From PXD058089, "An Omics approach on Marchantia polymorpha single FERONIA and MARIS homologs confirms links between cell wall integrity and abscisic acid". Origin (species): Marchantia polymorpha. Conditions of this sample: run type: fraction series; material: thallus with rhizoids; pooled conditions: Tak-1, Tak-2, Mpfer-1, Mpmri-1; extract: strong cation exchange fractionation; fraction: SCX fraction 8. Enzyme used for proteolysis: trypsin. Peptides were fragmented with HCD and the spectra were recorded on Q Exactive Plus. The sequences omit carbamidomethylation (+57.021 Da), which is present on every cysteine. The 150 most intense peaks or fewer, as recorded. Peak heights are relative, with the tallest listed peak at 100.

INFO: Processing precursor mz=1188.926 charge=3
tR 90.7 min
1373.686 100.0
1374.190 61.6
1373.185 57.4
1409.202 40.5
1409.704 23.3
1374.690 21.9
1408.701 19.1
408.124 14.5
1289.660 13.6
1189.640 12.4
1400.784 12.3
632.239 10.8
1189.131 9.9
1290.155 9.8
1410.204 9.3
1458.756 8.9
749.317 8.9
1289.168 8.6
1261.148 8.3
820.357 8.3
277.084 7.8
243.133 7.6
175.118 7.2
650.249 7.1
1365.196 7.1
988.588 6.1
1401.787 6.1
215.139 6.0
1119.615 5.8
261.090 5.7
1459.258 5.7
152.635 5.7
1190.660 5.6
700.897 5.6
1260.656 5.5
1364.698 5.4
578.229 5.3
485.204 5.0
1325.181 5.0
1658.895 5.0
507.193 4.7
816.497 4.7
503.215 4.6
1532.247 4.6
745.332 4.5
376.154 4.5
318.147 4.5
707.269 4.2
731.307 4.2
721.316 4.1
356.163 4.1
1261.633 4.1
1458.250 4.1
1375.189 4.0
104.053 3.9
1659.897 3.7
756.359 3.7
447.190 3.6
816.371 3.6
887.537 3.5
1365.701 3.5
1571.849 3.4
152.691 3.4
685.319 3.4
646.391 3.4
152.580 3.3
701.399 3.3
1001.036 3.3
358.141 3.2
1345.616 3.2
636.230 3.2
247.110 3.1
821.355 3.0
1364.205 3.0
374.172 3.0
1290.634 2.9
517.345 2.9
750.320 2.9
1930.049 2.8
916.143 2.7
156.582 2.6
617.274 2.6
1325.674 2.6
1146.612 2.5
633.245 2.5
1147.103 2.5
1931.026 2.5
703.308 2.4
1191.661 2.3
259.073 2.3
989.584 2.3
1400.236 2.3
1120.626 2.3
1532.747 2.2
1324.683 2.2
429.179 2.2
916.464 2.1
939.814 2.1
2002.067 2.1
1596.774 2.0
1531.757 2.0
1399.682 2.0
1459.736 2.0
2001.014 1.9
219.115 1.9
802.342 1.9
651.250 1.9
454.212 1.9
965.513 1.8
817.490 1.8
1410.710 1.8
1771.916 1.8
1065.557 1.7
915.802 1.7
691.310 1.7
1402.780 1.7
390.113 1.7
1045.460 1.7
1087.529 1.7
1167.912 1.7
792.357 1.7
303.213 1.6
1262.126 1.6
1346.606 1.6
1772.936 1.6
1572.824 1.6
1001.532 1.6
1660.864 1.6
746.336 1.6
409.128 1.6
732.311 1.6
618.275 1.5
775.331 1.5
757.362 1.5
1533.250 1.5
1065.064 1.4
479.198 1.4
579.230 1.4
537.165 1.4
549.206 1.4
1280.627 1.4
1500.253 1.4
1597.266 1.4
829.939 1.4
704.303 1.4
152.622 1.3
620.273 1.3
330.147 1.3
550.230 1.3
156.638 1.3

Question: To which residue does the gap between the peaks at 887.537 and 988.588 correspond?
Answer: The observed gap, 101.051, agrees with the residue mass of threonine (T), 101.048.

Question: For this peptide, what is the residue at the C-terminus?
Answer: The residue is arginine (R).

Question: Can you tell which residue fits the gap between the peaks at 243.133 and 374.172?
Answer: The peaks are 131.039 apart, matching methionine (M) with residue mass 131.040.

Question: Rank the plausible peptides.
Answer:
  EIMEM[+15.9949]VAPAGPMYQAGTLSGNPLAMTAGIETLKR, 99%

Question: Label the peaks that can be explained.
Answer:
M immonium 104.053
y1 175.118
a2 215.139
int M[+15.9949]V-CO 219.115
b2 243.133
int M[+15.9949]V 247.110
int EM[+15.9949]-H2O 259.073
int ME 261.090
int EM[+15.9949] 277.084
y2 303.213
int M[+15.9949]VA 318.147
b3-H2O 356.163
int EM[+15.9949]V-H2O 358.141
b3 374.172
int EM[+15.9949]V 376.154
int MEM[+15.9949]-H2O 390.113
int MEM[+15.9949] 408.124
int MEM[+15.9949] M+1 409.128
int EM[+15.9949]VA 447.190
int PAGPM 454.212
b4-H2O 485.204
b4 503.215
int MEM[+15.9949]V 507.193
y4 517.345
int PAGPMY 617.274
int PAGPMY M+1 618.275
b5-H2O 632.239
b5-H2O M+1 633.245
y5 646.391
b5 650.249
b5 M+1 651.250
b6-CH4SO 685.319
y13^2 700.897
y13^2 M+1 701.399
b6-H2O 731.307
b6-H2O M+1 732.311
b6 749.317
b6 M+1 750.320
b7-CH4SO 756.359
b7-CH4SO M+1 757.362
a7 792.357
b7-H2O 802.342
y7 816.497
b7 820.357
b7 M+1 821.355
y16^2 829.939
y8 887.537
y19^2 965.513
y9 988.588
y9 M+1 989.584
y20^2 1001.036
y20^2 M+1 1001.532
b10 1045.460
y21^2 1065.064
y21^2 M+1 1065.557
y10 1119.615
y10 M+1 1120.626
y22^2 1146.612
y11 1190.660
y11 M+1 1191.661
y24^2 1260.656
y24^2 M+1 1261.148
y25-NH3^2 1280.627
y25^2 1289.168
y25^2 M+1 1289.660
y25^2 M+2 1290.155
y26^2 1324.683
y26^2 M+1 1325.181
y26^2 M+2 1325.674
y27-H2O^2 1364.205
y27-H2O^2 M+1 1364.698
y27-H2O^2 M+2 1365.196
y27-H2O^2 M+3 1365.701
y27^2 1373.185
y27^2 M+1 1373.686
y27^2 M+2 1374.190
y27^2 M+3 1374.690
y28-NH3^2 1400.236
y13 1400.784
y13 M+1 1401.787
y13 M+2 1402.780
y28^2 1408.701
y28^2 M+1 1409.202
y28^2 M+2 1409.704
y28^2 M+3 1410.204
y29^2 1458.250
y29^2 M+1 1458.756
y29^2 M+2 1459.258
y30^2 1531.757
y30^2 M+1 1532.247
y30^2 M+2 1532.747
y30^2 M+3 1533.250
y15 1571.849
y16 1658.895
y16 M+1 1659.897
y19 1930.049

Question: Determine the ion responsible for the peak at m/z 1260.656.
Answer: Identity of m/z 1260.656: y24^2 - the last 24 residues (PMYQAGTLSGNPLAMTAGIETLKR), charge 2+.

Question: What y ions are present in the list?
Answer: y1, y2, y4, y5, y7, y8, y9, y10, y11, y13, y15, y16, y19, y20, y21, y22, y24, y25, y26, y27, y28, y29 and y30.

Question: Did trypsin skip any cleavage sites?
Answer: 1 missed, following K33.